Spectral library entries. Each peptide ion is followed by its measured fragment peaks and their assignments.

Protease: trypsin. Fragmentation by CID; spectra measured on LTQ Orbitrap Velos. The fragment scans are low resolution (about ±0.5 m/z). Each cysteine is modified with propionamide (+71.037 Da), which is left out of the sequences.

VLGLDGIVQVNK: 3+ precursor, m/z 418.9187
- 175.06 : 14
- 244.46 : 12
- 261.15 : 13 = y2+
- 285.62 : 12
- 294.20 : 79 = y5++
- 307.27 : 27
- 311.67 : 14
- 320.74 : 36
- 321.84 : 11
- 325.59 : 11
- 334.64 : 21
- 359.11 : 21
- 360.28 : 26 = y3+
- 373.22 : 11
- 375.26 : 15 = b8-H2O++
- 378.28 : 23
- 383.27 : 34 = b4+
- 384.30 : 62 = b8++
- 391.23 : 11
- 400.16 : 49
- 401.22 : 100
- 402.27 : 16
- 407.27 : 54
- 409.51 : 22
- 410.37 : 18
- 471.11 : 18
- 488.34 : 68 = y4+
- 498.03 : 20 = b10++
- 500.35 : 41
- 512.63 : 12
- 519.60 : 19
- 521.90 : 53 = y10++
- 529.35 : 16
- 555.31 : 63 = b6+
- 587.39 : 72 = y5+
- 610.36 : 13
- 613.45 : 18
- 642.40 : 33
- 650.55 : 12
- 668.45 : 81 = b7+
Probability correct: 99%